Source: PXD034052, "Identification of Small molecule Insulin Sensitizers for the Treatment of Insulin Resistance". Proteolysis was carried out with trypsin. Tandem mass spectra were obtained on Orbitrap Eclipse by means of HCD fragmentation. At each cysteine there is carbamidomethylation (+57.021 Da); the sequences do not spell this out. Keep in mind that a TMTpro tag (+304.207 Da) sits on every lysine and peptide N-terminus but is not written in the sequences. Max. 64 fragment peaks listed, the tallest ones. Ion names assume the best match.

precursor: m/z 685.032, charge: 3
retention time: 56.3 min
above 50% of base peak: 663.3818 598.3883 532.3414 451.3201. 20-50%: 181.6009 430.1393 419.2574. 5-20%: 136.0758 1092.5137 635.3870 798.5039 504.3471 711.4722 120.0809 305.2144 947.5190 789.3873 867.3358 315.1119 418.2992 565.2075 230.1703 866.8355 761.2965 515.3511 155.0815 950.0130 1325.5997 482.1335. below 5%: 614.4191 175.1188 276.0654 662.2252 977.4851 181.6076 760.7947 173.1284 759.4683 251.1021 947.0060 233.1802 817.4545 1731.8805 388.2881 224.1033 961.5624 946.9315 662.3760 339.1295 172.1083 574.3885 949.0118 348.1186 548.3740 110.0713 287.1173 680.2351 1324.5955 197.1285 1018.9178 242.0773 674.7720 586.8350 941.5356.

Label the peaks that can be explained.
m/z 451.3201: y1
m/z 598.3883: y2
m/z 711.4722: y3
m/z 798.5039: y4
m/z 961.5624: y5
m/z 419.2574: b1
m/z 532.3414: b2
m/z 663.3818: b3
m/z 817.4545: b5
m/z 977.4851: b6
m/z 1092.5137: b7
m/z 1324.5955: b9-18
m/z 504.3471: a2
m/z 635.3870: a3
m/z 155.0815: internal-PG
m/z 251.1021: internal-YS
m/z 276.0654: internal-CD
m/z 315.1119: internal-PGC
m/z 430.1393: internal-PGCD
m/z 680.2351: internal-PGCDYS
m/z 120.0809: immonium F
m/z 136.0758: immonium Y
m/z 305.2144: tag ion

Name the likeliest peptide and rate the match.
NLMPGCDYSLFK
Chance of being right: 99%

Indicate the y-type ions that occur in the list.
y1, y2, y3, y4 and y5.